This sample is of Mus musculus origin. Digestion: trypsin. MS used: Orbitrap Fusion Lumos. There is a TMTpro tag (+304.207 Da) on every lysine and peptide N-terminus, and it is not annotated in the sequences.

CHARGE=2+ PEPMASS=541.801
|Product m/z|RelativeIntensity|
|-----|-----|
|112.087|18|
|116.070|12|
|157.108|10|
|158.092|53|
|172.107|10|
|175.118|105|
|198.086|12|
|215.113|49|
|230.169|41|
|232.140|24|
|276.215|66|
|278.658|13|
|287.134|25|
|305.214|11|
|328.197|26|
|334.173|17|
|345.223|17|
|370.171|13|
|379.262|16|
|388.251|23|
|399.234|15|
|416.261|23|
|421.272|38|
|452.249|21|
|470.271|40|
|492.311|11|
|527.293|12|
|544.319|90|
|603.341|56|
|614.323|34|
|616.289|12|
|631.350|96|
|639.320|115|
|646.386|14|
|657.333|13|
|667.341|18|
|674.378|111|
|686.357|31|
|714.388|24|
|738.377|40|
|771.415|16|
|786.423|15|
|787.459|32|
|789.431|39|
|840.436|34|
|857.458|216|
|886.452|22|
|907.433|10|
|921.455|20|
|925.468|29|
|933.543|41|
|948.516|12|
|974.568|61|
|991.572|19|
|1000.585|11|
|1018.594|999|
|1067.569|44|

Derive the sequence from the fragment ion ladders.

For precursor m/z 541.801 and charge 2+: neutral mass 1081.587 Da.

y series, read from the C-terminus, beginning at water plus a proton (19.018):
y1 175.118: +156.100 = R
y2 232.140: +57.022 = G
y3 345.223: +113.083 = L/I
y4 416.261: +71.038 = A
y5 544.319: +128.058 = Q
y6 631.350: +87.031 = S
Subtract the last y ion from the whole peptide (MH+): 451.24 = M(+15.99) with the terminal +304.21

Series: b; read from: N-terminus; start: a proton (1.007):
b1 452.249: +451.242 = M(+15.99) with the terminal +304.21
b3 667.341: +215.092 = a gap, perhaps N + T, or Q + S
b4 738.377: +71.036 = A
From the last b ion to the whole peptide (MH+ - H2O): 326.21 = a gap, not read here

Sequence matched: M[Oxidation]SQALGR (theoretical mass 1081.587 Da). These steps cannot tell L from I.

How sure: very strong, 99%
Annotation: 112.087 -> Imm-R-NH3; 157.108 -> y1-H2O; 158.092 -> y1-NH3; 175.118 -> y1; 215.113 -> y2-NH3; 232.140 -> y2; 287.134 -> int. SQA; 305.214 -> cleaved tag; 328.197 -> y3-NH3; 345.223 -> y3; 399.234 -> y4-NH3; 416.261 -> y4; 452.249 -> b1; 527.293 -> y5-NH3; 544.319 -> y5; 603.341 -> b3-CH4SO; 614.323 -> y6-NH3; 631.350 -> y6; 667.341 -> b3; 674.378 -> b4-CH4SO; 738.377 -> b4; 787.459 -> b5-CH4SO